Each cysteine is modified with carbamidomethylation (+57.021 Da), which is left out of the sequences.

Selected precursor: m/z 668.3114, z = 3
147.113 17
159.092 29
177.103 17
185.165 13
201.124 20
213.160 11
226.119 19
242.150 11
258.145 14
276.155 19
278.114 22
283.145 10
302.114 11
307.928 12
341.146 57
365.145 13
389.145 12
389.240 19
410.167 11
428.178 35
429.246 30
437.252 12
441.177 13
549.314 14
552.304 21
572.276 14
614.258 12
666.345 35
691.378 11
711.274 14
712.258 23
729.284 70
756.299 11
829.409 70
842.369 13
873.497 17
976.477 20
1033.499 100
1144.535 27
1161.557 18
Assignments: y1+ = 147.113, Imm-W = 159.092, PQ internal = 226.119, LQ internal = 242.150, y2-H2O+ = 258.145, y2+ = 276.155, YN internal = 278.114, b2+ = 302.114, PQD internal = 341.146, b3+ = 389.145, y3+ = 389.240, DSPQ internal = 428.178, YNY internal = 441.177, y4+ = 552.304, y9-H2O++ = 572.276, b5+ = 614.258, y5+ = 666.345, b6-H2O+ = 711.274, b6-NH3+ = 712.258, b6+ = 729.284, y6+ = 829.409, b7+ = 842.369, y7+ = 976.477, y8+ = 1033.499, y9-NH3+ = 1144.535, y9+ = 1161.557
Rank 1: WDSPQDLQGFYNYIEK
Chance of being right: 99%
Formula: C93H127N21O29
Bond coverage: 13 of 15
Organism: Synechocystis sp.
Order not fixed by the main ion series: W1-D2, P4-Q5

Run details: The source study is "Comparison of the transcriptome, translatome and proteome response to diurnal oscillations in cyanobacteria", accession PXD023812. The sample analysed here came from Synechocystis sp. PCC 6803 substr. GT-I. Conditions of this sample: strain: PCC 6803 substrain GT-I; material: cells; medium: BG-11; setting: turbidostat photobioreactor, artificial day-night light regime, 7% CO2. Digestion was done with trypsin. How were the spectra acquired? On Q Exactive HF, using HCD.